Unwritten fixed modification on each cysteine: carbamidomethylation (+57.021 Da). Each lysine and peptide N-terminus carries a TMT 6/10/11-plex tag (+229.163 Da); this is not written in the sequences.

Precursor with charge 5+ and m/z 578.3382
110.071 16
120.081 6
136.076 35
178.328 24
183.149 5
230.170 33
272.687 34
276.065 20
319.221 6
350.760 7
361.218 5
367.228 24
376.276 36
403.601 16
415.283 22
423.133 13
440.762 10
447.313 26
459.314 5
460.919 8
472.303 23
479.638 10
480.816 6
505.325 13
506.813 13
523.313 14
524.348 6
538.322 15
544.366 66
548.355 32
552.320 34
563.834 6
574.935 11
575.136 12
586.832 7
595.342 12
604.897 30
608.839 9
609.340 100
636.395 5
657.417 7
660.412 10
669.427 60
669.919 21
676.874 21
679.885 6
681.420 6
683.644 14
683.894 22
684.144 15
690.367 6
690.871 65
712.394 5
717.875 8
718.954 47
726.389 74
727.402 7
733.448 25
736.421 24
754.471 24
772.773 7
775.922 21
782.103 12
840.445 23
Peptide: KLENCNYAVELGKHPAK [0.99]
Mods: only the fixed ones
Share of listed intensity explained: 66%
Bond coverage: 14 of 16
Taxon: Homo sapiens
Neutral mass: 2886.655 Da
Residues whose order the peaks leave open: K1-L2, G12-K13
Matched peaks:
110.071 16 H immonium
120.081 6 ?
136.076 35 Y immonium
178.328 24 ?
183.149 5 ?
230.170 33 cleaved tag
272.687 34 y3++
276.065 20 ?
319.221 6 ?
350.760 7 b2++
361.218 5 ?
367.228 24 ?
376.276 36 y1
403.601 16 y7+++
415.283 22 b3++
423.133 13 ?
440.762 10 ?
447.313 26 y2
459.314 5 ?
460.919 8 ?
472.303 23 b4++
479.638 10 y9+++
480.816 6 ?
505.325 13 ?
506.813 13 ?
523.313 14 ?
524.348 6 ?
538.322 15 ?
544.366 66 y3
548.355 32 y6++
552.320 34 b5++
563.834 6 ?
574.935 11 precursor-NH3^5
575.136 12 precursor-NH3^5 13C
586.832 7 ?
595.342 12 ?
604.897 30 y7++
608.839 9 ?
609.340 100 b6++
636.395 5 ?
657.417 7 internal ELGK
660.412 10 y8-H2O++
669.427 60 ?
669.919 21 ?
676.874 21 ?
679.885 6 ?
681.420 6 y4
683.644 14 ?
683.894 22 ?
684.144 15 ?
690.367 6 ?
690.871 65 b7++
712.394 5 ?
717.875 8 b8-NH3++
718.954 47 y9++
726.389 74 b8++
727.402 7 ?
733.448 25 ?
736.421 24 b13+++
754.471 24 y10++
772.773 7 ?
775.922 21 b9++
782.103 12 b14+++
840.445 23 b10++

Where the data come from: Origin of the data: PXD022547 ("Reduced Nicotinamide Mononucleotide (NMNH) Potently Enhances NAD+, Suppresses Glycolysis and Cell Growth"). Derived from Homo sapiens. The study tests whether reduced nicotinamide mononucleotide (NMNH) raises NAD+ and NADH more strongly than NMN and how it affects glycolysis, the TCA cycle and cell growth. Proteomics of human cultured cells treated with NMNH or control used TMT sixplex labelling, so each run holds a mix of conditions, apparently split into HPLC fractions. The peptides come from proteins digested with trypsin. Peptides were fragmented with HCD and the spectra were recorded on Orbitrap Fusion Lumos.